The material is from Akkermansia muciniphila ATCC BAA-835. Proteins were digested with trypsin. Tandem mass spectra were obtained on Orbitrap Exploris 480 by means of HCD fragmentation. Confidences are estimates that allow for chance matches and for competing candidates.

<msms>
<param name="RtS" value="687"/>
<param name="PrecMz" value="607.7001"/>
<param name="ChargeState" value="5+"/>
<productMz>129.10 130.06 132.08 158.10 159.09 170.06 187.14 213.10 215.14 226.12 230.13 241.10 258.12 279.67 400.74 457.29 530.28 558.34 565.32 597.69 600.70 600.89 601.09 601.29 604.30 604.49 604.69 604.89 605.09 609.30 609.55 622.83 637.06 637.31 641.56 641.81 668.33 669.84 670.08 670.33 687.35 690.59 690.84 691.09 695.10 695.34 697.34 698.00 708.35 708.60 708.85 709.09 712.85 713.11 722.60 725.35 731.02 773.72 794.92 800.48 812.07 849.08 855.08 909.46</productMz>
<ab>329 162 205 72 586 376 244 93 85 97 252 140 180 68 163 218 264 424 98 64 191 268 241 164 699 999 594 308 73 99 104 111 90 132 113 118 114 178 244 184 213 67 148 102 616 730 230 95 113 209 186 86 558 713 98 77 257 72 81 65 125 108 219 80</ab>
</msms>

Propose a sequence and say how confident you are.
WATIEDKTSGQNDSKEDTVENKTGKPR (near certain)

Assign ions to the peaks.
159.09 Imm-W, 230.13 a(2), 258.12 b(2), 279.67 y(5)++, 400.74 y(7)++, 457.29 y(4), 530.28 y(14)+++, 558.34 y(5), 565.32 y(10)++, 601.29 b(5), 604.30 p-NH3^5, 604.49 p-NH3^5 13C, 604.69 p-NH3^5 13C2, 604.89 p-NH3^5 13C3, 609.30 b(11)++, 622.83 y(11)++, 668.33 y(18)+++, 687.35 y(12)++, 697.34 y(19)+++, 731.02 y(20)+++, 773.72 y(21)+++, 794.92 y(14)++, 800.48 y(7), 812.07 y(22)+++, 855.08 y(23)+++, 909.46 y(16)++

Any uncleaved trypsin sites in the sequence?
Number missed: 3, directly after K7, K15 and K22.